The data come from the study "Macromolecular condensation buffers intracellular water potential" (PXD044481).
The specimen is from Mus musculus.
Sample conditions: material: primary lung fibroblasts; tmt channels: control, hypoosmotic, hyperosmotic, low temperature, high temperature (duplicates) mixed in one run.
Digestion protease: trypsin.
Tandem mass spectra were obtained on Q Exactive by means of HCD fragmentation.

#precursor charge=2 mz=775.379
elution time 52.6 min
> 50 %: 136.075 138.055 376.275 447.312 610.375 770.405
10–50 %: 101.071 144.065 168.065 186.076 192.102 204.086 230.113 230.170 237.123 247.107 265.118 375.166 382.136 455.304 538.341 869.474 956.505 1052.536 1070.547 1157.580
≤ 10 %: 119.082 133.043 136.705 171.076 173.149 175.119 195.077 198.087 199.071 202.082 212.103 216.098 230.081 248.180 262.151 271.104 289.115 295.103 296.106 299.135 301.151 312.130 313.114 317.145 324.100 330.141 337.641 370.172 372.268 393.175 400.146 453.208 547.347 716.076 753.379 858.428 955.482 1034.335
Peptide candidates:
1. YTQSNSVC[Carbamidomethyl]YAK[TMT6plex] (almost certain)
Elemental formula: C64[13C]4H105N16[15N]O22S; Calculated monoisotopic mass: 1548.7445 Da; Bonds covered: 9 of 10; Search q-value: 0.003; Order not fixed by the main ion series: Y1-T2
Matched peaks: 101.071 (imm(Q)) | 133.043 (imm(C(cam))) | 136.075 (imm(Y)) | 198.087 (int. QS-H2O) | 202.082 (int. SN) | 212.103 (int. TQ-H2O) | 216.098 (int. QS) | 230.113 (int. TQ) | 230.170 (whole tag) | 237.123 (a2) | 247.107 (b2-H2O) | 265.118 (b2) | 271.104 (int. SNS-H2O) | 289.115 (int. SNS) | 296.106 (int. C[Carbamidomethyl]Y-CO) | 299.135 (int. TQS-H2O) | 301.151 (int. NSV) | 312.130 (int. QSN-H2O) | 317.145 (int. TQS) | 324.100 (int. C[Carbamidomethyl]Y) | 330.141 (int. QSN) | 375.166 (b3-H2O) | 376.275 (y1) | 393.175 (b3) | 447.312 (y2) | 610.375 (y3) | 753.379 (y4-NH3) | 770.405 (y4) | 869.474 (y5) | 956.505 (y6) | 1052.536 (y7-H2O) | 1070.547 (y7) | 1157.580 (y8)